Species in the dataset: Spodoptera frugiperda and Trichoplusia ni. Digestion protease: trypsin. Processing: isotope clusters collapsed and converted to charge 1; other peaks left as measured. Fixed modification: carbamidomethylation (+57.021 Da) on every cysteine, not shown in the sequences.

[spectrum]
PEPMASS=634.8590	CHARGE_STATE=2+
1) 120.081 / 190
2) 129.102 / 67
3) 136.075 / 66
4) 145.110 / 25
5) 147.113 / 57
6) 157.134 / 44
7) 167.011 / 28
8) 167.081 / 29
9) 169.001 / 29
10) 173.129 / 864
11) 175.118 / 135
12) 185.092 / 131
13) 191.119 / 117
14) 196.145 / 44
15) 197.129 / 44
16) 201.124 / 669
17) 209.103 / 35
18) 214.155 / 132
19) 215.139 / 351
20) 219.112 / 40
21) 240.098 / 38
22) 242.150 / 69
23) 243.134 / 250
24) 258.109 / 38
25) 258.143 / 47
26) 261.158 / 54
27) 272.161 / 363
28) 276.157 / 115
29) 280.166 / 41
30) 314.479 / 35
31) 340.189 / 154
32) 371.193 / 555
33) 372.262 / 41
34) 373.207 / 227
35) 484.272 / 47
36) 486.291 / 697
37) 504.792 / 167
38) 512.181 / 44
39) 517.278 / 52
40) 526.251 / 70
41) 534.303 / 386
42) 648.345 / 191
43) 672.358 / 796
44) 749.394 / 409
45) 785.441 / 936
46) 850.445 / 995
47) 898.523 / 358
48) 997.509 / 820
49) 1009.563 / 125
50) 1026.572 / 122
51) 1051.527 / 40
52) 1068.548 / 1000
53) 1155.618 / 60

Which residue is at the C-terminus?
Lysine, written K.

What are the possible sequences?
* LEQILGEPLEK - 0.99

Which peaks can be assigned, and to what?
129.10 is y1-H2O | 147.11 is y1 | 215.14 is a2 | 243.13 is b2 | 258.14 is y2-H2O | 276.16 is y2 | 340.19 is internal-EPL | 371.19 is b3 | 484.27 is b4 | 486.29 is y4 | 504.79 is y9-H2O++ | 672.36 is y6 | 785.44 is y7 | 898.52 is y8 | 1009.56 is y9-NH3 | 1026.57 is y9 | 1155.62 is y10

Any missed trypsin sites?
There are none.

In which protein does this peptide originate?
HEAT repeat-containing protein 1 (LOC118273315, A0A9R0DAE5, Spodoptera frugiperda), residues 2084 to 2094 (shared; other genes: 2).